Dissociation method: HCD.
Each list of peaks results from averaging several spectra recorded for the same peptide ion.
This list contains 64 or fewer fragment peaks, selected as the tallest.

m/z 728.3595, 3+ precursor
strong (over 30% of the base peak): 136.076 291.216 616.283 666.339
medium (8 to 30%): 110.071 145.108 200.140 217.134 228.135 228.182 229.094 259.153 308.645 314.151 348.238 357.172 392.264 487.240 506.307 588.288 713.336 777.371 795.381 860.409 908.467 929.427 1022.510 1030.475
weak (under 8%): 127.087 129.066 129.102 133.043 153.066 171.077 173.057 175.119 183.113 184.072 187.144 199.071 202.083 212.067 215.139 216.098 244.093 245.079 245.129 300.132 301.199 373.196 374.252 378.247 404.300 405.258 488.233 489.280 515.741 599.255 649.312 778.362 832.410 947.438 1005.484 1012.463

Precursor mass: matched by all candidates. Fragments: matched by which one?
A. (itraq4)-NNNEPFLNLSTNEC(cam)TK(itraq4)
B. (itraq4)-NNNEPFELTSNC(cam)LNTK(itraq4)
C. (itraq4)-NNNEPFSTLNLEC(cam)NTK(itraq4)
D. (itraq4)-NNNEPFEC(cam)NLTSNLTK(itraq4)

It is C, (itraq4)-NNNEPFSTLNLEC(cam)NTK(itraq4). Matched b and y ions by option: 9 for A, 9 for B, 14 for C and 8 for D.

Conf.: 99%
Explained peaks:
- y1, 291.216
- y2, 392.264
- y3, 506.307
- y4, 666.339
- y5, 795.381
- y6, 908.467
- y7, 1022.510
- b1, 259.153
- b2, 373.196
- b3, 487.240
- b4, 616.283
- b5, 713.336
- b6, 860.409
- b7, 947.438
- y2-H2O, 374.252
- y3-NH3, 489.280
- y4-NH3, 649.312
- y5-H2O, 777.371
- y5-NH3, 778.362
- y7-NH3, 1005.484
- b4-NH3, 599.255
- b7-H2O, 929.427
- b8-H2O, 1030.475
- a4, 588.288
- a6, 832.410
- internal TL-CO, 187.144
- internal LN-CO, 200.140
- internal TL, 215.139
- internal NT, 216.098
- internal PF-CO, 217.134
- internal LN, 228.135
- internal NN, 229.094
- internal NE, 244.093
- internal PF, 245.129
- internal NLE, 357.172
- immonium C(cam), 133.043
- tag ion, 145.108